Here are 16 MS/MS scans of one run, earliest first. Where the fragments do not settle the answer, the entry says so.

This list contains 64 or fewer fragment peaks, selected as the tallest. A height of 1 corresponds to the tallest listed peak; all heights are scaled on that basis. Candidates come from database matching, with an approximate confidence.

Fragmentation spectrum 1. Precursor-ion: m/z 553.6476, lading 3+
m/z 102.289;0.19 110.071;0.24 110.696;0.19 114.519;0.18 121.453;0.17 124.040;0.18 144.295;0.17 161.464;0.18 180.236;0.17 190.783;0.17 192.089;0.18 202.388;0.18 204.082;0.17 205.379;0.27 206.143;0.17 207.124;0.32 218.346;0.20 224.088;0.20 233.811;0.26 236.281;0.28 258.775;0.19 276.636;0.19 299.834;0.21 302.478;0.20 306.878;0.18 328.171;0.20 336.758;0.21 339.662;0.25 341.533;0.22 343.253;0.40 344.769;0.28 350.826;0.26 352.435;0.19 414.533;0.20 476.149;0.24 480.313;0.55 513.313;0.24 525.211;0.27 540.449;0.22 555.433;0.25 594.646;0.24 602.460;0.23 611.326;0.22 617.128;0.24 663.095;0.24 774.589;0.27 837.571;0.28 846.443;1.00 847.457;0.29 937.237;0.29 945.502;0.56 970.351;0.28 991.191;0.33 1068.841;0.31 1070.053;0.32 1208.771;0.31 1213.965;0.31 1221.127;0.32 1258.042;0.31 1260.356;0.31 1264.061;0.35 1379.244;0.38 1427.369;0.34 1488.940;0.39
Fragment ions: 846.443 (y8), 945.502 (y9), 343.253 (b1), 480.313 (b2), 110.071 (imm(H))
Suggested sequence: (+229.16)-LHPHVSAVAQNTR - 50%; alternatively something unlisted - 50%

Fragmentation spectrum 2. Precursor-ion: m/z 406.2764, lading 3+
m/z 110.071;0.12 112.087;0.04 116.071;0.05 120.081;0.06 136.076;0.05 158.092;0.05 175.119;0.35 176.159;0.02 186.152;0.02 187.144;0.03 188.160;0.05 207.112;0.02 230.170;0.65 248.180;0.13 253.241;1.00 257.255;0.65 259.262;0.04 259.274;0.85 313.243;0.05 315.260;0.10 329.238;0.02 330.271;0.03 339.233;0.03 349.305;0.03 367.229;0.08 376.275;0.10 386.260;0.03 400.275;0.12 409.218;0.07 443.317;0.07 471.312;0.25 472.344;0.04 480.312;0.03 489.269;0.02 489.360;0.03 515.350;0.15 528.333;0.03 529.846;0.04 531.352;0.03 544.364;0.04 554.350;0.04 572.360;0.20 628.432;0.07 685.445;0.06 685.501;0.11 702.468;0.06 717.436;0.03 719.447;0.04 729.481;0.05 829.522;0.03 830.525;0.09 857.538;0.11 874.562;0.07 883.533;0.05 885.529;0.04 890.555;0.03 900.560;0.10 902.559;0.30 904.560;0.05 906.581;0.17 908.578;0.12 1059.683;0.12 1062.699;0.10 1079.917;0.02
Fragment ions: 175.119 (y1), 874.562 (y6), 400.275 (b2), 471.312 (b3), 572.360 (b4), 685.445 (b5), 158.092 (y1-NH3), 515.350 (y2-NH3), 628.432 (y3-NH3), 729.481 (y4-NH3), 857.538 (y6-NH3), 554.350 (b4-H2O), 315.260 (a1), 443.317 (a3), 544.364 (a4), 112.087 (imm(R-NH3)), 230.170 (cleaved tag)
Suggested sequence: (+229.16)-LGATLK(+229.16)R - 95%
Precursor error: +0.4 ppm | Backbone bonds with an ion: 6 of 6 | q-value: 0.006 | Stretches of unproven order: none

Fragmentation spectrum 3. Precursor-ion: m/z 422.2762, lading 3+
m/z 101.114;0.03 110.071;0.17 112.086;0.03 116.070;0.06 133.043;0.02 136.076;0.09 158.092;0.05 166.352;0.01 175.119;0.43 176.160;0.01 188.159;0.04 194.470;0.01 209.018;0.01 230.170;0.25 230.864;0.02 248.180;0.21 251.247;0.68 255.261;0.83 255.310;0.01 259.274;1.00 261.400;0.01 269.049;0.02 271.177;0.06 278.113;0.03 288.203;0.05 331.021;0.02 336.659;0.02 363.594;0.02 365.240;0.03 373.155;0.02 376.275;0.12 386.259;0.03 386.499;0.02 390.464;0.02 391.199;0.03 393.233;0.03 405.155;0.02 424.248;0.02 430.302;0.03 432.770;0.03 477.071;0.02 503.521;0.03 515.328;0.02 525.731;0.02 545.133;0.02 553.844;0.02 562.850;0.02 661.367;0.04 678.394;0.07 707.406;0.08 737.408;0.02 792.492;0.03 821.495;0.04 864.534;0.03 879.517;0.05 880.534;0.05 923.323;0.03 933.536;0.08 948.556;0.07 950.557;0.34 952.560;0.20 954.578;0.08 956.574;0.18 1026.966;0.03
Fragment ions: 175.119 (y1), 288.203 (y2), 515.328 (y5), 678.394 (y6), 864.534 (b4), 432.770 (b4(2+)), 158.092 (y1-NH3), 271.177 (y2-NH3), 661.367 (y6-NH3), 112.086 (imm(R-NH3)), 136.076 (imm(Y)), 230.170 (cleaved tag)
Suggested sequence: (+229.16)-K(+229.16)YGGLLR - 90%
Precursor error: -0.1 ppm | Backbone bonds with an ion: 5 of 6 | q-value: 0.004 | Stretches of unproven order: none

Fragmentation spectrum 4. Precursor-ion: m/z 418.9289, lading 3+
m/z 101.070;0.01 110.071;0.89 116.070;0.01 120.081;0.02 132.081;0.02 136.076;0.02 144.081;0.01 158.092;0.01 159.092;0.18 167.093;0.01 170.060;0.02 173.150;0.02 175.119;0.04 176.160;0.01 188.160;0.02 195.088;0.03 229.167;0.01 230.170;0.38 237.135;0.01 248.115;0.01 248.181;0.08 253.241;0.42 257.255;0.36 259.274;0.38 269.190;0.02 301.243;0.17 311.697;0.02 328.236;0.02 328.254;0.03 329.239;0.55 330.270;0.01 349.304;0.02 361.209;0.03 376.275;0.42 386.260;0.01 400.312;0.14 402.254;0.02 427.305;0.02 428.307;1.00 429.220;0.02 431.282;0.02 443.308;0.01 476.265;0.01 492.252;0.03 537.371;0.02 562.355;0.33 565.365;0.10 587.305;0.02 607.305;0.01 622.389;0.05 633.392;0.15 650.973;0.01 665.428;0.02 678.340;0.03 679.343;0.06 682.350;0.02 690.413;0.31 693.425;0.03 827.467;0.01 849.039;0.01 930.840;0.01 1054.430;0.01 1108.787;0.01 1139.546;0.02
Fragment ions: none
Suggested sequence: unidentified

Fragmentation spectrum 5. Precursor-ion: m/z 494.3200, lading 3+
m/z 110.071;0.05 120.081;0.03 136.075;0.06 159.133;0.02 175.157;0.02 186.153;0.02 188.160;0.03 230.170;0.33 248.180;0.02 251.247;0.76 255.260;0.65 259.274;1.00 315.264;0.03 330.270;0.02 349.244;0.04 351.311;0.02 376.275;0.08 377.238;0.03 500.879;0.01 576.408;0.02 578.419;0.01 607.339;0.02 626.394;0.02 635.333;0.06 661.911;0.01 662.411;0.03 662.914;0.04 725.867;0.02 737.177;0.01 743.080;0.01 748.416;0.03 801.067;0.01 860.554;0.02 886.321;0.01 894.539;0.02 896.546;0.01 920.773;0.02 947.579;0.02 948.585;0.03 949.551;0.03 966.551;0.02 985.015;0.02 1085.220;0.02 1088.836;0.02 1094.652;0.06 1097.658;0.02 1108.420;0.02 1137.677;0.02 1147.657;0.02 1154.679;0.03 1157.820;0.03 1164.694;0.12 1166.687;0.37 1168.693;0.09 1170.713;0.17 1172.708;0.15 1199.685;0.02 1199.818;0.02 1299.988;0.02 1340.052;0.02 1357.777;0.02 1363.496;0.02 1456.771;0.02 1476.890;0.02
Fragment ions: 376.275 (y1), 377.238 (b1), 635.333 (b4), 748.416 (b5), 349.244 (a1), 607.339 (a4), 120.081 (imm(F)), 230.170 (cleaved tag)
Suggested sequence: (+229.16)-FSGNIK(+229.16)K(+229.16) - 60%; alternatively something unlisted - 40%

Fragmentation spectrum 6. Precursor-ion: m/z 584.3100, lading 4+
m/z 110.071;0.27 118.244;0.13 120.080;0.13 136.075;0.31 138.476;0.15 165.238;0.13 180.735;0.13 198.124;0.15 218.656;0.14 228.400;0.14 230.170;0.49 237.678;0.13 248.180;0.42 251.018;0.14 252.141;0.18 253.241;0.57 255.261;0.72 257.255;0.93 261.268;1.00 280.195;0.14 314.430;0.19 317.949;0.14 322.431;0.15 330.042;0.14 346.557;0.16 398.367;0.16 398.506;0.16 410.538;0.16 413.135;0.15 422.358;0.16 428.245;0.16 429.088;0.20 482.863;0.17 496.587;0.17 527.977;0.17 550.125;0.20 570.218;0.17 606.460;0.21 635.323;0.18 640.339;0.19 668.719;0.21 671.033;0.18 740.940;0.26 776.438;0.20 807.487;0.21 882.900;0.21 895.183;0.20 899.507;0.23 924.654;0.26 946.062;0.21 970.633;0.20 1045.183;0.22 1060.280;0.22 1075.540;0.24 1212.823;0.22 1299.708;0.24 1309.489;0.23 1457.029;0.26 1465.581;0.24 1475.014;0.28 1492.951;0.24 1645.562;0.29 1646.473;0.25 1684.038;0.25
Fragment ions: none
Suggested sequence: unidentified

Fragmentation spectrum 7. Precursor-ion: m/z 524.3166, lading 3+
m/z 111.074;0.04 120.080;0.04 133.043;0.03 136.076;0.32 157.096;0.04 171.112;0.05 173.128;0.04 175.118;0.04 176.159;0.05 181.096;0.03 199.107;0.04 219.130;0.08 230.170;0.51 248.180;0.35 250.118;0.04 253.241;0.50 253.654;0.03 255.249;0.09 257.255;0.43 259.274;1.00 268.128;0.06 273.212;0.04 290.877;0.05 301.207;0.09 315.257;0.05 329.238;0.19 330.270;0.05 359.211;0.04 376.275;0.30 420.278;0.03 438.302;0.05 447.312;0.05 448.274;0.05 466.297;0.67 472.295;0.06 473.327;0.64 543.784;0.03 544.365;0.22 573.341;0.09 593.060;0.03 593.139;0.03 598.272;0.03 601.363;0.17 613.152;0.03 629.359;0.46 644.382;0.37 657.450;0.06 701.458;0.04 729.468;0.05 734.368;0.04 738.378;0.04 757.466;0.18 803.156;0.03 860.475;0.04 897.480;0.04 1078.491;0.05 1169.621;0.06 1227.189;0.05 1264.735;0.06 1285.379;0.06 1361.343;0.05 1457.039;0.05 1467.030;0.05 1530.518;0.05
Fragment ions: 376.275 (y1), 473.327 (y2), 544.365 (y3), 657.450 (y4), 329.238 (b1), 466.297 (b2), 629.359 (b3), 438.302 (a2), 601.363 (a3), 136.076 (imm(Y)), 230.170 (cleaved tag)
Suggested sequence: (+229.16)-VHYPTSIAPK(+229.16) - 95%
Precursor error: -0.3 ppm | Backbone bonds with an ion: 7 of 9 | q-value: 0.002 | Stretches of unproven order: P4-S6

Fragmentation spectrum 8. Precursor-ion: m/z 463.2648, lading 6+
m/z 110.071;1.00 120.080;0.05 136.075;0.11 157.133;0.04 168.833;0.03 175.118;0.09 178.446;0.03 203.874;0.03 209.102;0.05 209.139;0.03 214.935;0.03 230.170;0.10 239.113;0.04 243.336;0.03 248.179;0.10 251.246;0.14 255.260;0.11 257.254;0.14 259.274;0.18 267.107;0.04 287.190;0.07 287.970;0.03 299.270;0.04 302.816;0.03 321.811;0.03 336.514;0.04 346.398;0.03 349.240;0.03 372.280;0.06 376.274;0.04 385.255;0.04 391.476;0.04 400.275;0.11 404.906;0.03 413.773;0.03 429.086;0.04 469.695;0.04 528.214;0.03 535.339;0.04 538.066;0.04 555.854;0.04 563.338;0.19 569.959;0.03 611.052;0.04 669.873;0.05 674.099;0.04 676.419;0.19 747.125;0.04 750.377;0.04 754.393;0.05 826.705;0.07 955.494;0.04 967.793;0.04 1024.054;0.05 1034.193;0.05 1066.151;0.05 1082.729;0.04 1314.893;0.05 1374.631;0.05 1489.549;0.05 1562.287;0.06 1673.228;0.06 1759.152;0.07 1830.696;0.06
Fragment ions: 175.118 (y1), 385.255 (y3), 287.190 (b1), 400.275 (b2), 563.338 (b3), 676.419 (b4), 372.280 (a2), 535.339 (a3), 209.102 (int(AH)), 239.113 (int(HE-CO)), 267.107 (int(HE)), 110.071 (imm(H)), 136.075 (imm(Y)), 230.170 (cleaved tag)
Suggested sequence: (+229.16)-GLYLHEIAHALGVVHEHQRPIR - 80%; alternatively something unlisted - 20%

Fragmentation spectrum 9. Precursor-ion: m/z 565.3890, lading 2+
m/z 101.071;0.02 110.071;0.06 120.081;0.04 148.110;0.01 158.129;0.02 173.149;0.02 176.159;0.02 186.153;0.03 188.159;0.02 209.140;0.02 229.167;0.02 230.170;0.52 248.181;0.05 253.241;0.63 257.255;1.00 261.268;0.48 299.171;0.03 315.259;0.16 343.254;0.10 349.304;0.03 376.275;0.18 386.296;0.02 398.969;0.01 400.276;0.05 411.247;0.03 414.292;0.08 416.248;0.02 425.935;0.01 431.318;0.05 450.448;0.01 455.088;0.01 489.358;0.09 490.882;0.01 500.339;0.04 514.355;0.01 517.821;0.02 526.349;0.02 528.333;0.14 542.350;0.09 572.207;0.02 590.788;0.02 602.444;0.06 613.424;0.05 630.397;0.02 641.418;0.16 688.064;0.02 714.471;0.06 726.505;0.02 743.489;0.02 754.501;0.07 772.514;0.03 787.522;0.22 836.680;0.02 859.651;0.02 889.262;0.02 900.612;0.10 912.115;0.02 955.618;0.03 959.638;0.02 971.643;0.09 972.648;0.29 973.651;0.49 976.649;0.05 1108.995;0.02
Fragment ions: none
Suggested sequence: unknown

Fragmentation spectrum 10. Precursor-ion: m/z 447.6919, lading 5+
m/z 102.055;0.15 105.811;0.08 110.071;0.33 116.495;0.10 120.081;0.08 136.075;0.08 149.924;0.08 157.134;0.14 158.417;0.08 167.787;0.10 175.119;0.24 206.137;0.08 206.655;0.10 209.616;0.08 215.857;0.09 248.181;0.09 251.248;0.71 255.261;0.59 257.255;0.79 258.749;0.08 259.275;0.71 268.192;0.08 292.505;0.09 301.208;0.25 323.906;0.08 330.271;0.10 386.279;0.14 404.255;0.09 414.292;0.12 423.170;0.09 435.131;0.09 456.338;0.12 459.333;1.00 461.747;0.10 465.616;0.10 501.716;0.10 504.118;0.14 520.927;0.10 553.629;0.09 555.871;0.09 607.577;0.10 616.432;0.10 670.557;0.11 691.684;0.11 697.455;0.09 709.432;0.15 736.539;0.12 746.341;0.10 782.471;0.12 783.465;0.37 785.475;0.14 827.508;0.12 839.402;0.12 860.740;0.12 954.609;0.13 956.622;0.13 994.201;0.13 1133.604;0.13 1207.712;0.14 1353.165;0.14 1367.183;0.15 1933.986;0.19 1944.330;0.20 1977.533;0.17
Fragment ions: 175.119 (y1), 827.508 (y5), 301.208 (b1), 414.292 (b2), 386.279 (b3(2+)), 555.871 (b6(2+)), 709.432 (y4-NH3), 102.055 (imm(E)), 110.071 (imm(H))
Suggested sequence: (+229.16)-AIK(+229.16)PLEALLTGHK(+229.16)R - 75%; alternatively something unlisted - 25%

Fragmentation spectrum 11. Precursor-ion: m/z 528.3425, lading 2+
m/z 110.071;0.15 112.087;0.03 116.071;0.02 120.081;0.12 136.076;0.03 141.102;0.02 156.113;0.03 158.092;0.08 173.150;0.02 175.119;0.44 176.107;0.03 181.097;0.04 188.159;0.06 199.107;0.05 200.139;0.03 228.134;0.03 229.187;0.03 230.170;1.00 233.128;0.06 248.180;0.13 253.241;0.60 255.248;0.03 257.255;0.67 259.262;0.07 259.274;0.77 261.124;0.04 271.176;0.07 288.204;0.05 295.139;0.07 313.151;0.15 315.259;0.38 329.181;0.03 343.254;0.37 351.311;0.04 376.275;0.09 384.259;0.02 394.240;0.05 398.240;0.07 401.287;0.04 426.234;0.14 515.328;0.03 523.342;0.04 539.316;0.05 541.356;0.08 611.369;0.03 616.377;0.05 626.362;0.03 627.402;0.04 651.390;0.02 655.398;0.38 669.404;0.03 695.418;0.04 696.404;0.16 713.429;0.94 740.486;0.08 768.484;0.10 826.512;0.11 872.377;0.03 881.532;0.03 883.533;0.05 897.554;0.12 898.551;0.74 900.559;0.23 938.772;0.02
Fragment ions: 175.119 (y1), 288.204 (y2), 401.287 (y3), 515.328 (y4), 616.377 (y5), 713.429 (y6), 343.254 (b1), 541.356 (b3), 655.398 (b4), 768.484 (b5), 158.092 (y1-NH3), 271.176 (y2-NH3), 384.259 (y3-NH3), 695.418 (y6-H2O), 696.404 (y6-NH3), 523.342 (b3-H2O), 315.259 (a1), 627.402 (a4), 740.486 (a5), 295.139 (int(PTN-H2O)), 313.151 (int(PTN)), 329.181 (int(TNL)), 426.234 (int(PTNL)), 539.316 (int(PTNLL)), 112.087 (imm(R-NH3)), 230.170 (cleaved tag)
Suggested sequence: (+229.16)-IPTNLLR - 90%
Precursor error: +0.3 ppm | Backbone bonds with an ion: 6 of 6 | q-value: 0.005 | Stretches of unproven order: none

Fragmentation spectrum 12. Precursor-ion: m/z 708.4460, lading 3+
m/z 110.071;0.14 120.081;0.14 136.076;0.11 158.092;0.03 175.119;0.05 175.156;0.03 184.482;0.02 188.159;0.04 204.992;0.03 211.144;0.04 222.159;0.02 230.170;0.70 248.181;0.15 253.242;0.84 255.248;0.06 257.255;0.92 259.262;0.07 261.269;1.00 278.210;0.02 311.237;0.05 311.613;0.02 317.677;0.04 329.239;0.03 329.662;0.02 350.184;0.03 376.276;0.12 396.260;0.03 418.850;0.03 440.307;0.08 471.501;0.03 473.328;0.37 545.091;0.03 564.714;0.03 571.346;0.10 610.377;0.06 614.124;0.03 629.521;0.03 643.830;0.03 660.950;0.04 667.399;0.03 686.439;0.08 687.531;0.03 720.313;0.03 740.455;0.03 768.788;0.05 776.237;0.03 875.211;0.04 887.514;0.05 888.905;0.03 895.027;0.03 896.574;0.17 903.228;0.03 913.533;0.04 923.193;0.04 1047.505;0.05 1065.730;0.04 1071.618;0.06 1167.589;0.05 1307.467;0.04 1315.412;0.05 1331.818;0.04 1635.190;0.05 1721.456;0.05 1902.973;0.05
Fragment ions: 376.276 (y1), 473.328 (y2), 686.439 (y5), 896.574 (y7), 440.307 (b2), 571.346 (b3), 230.170 (cleaved tag)
Suggested sequence: (+229.16)-PLMIEGK(+229.16)PIGGVPK(+229.16) - 90%
Precursor error: +0.2 ppm | Backbone bonds with an ion: 6 of 13 | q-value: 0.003 | Stretches of unproven order: P1-L2, I4-K7, P8-I9, G10-V12

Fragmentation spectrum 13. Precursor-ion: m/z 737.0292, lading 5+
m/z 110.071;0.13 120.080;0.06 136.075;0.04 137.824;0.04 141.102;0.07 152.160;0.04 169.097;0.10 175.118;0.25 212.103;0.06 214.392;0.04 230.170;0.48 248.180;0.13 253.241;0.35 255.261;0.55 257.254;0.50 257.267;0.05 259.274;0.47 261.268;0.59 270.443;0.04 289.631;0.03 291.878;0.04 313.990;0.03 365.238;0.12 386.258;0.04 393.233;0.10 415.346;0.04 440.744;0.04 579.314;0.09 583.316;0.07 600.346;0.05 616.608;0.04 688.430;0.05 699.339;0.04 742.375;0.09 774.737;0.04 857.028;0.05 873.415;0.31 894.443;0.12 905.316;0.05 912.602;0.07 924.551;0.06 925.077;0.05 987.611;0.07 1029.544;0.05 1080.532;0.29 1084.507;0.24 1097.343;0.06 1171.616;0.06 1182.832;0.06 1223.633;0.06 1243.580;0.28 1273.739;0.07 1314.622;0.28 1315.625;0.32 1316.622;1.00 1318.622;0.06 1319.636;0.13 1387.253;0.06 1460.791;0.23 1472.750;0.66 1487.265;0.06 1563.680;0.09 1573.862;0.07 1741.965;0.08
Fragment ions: none
Suggested sequence: no confident match

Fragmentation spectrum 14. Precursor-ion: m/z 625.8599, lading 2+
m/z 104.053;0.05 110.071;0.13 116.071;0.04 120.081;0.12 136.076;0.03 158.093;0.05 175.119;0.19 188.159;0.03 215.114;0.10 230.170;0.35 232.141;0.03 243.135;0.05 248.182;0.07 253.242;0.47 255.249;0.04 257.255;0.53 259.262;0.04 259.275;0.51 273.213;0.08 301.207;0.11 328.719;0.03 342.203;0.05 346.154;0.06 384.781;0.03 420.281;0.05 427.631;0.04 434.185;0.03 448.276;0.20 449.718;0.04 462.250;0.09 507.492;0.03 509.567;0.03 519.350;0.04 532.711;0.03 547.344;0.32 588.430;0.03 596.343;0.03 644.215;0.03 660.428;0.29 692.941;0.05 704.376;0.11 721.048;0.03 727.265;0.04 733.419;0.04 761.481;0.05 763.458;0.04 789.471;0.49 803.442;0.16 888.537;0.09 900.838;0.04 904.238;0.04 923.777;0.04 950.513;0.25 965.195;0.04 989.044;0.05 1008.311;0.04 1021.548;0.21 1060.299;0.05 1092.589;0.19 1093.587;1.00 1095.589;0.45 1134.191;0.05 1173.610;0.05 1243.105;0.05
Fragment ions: 175.119 (y1), 232.141 (y2), 704.376 (y5), 803.442 (y6), 950.513 (y7), 301.207 (b1), 448.276 (b2), 547.344 (b3), 158.093 (y1-NH3), 215.114 (y2-NH3), 273.213 (a1), 420.281 (a2), 519.350 (a3), 120.081 (imm(F)), 230.170 (cleaved tag)
Suggested sequence: (+229.16)-AFVRC(+57.02)RGR - 60%; alternatively something unlisted - 40%

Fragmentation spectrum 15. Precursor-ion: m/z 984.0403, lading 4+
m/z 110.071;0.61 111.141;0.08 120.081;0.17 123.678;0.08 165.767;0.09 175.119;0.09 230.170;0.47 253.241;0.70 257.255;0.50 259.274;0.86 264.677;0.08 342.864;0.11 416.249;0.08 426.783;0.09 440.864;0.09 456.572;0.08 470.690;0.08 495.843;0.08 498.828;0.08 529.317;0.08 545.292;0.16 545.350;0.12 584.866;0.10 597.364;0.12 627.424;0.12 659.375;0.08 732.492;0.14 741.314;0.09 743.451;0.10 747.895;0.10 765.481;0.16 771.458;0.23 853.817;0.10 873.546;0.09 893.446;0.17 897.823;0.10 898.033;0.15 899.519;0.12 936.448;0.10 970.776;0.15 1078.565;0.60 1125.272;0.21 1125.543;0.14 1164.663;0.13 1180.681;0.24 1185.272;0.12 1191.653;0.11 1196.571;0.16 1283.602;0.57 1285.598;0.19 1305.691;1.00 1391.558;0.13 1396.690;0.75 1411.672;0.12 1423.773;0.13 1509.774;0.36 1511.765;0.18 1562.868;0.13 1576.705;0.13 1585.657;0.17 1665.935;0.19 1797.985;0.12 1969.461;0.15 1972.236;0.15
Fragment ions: 175.119 (y1), 732.492 (y4), 1180.681 (y8), 1665.935 (y12), 416.249 (b1), 545.292 (b2), 771.458 (b4), 899.519 (b5), 120.081 (imm(F)), 230.170 (cleaved tag)
Suggested sequence: (+229.16)-WELLQQM(+15.99)NVGTRPINLEPIFQGYIDSLK(+229.16)R - 90%
Precursor error: -1.7 ppm | Backbone bonds with an ion: 8 of 28 | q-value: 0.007 | Stretches of unproven order: Q6-E17, P18-Q21, G22-D25, S26-K28
Apparently also in the isolation window: (+229.16)-LTTPTYGDLNHLISATMSGVTTC(+57.02)LR, charge 3, m/z 984.51; its peaks: 545.350 (b3), 743.451 (b5), 893.446 (y8), 1078.565 (b8), 1125.543 (y10), 1196.571 (y11), 1283.602 (y12), 1305.691 (b10), 1396.690 (y13), 1509.774 (y14)

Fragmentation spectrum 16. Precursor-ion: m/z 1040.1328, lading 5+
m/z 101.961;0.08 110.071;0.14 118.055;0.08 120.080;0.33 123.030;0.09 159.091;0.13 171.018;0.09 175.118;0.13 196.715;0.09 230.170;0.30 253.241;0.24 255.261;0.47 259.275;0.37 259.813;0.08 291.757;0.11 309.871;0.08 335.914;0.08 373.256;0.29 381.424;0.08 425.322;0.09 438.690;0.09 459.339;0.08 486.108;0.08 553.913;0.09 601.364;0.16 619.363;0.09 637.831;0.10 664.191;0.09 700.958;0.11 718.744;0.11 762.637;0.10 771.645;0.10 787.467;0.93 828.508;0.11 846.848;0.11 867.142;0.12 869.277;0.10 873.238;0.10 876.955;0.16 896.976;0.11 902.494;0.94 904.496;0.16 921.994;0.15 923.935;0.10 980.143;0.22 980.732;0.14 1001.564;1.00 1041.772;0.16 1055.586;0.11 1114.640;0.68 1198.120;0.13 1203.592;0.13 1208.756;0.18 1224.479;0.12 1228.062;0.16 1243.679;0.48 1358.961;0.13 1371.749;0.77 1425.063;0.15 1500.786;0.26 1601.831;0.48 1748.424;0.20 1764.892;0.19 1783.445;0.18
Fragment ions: none
Suggested sequence: no peptide assigned

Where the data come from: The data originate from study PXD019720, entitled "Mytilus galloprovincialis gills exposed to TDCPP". The sample material stems from Mytilus galloprovincialis. Sample details: run type: fraction series; material: gills; mixed conditions: control, solvent control (acetone) and TDCPP 10 µg/L at 7 and 28 days; extract: high pH reversed-phase peptide fraction; fraction: fraction 8. The proteins underwent trypsin digestion. Spectra were acquired on LTQ Orbitrap Elite.